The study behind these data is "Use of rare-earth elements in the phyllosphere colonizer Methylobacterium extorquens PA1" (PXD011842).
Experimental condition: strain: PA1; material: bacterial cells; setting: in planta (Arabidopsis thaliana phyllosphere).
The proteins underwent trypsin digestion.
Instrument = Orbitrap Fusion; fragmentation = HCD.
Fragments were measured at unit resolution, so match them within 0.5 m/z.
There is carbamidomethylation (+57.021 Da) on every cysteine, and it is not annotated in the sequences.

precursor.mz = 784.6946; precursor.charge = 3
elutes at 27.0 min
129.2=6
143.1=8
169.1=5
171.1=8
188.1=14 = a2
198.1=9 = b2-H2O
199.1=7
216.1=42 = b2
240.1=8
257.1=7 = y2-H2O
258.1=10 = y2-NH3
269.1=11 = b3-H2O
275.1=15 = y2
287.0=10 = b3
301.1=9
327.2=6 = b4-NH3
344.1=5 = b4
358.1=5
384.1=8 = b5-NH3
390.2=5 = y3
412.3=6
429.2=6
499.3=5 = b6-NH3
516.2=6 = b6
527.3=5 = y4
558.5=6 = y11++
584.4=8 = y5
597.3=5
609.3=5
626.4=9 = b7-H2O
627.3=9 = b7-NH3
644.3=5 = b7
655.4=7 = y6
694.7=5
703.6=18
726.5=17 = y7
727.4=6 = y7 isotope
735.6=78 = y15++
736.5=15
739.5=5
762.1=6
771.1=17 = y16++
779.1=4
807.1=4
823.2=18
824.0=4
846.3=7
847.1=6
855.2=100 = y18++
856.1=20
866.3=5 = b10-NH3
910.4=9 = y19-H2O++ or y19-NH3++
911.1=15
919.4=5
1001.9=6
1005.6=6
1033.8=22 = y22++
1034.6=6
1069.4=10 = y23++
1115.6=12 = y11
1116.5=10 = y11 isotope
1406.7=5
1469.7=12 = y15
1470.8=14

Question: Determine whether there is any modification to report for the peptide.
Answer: Yes, it bears oxidation on M17.

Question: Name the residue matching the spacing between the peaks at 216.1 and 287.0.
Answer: The peaks are 70.9 apart, matching alanine (A) with residue mass 71.0.

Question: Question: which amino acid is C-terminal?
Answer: The residue is lysine (K).

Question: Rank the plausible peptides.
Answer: NTAGGDQPAAPGTVGAM[Oxidation]NAAGHDQK, 0.99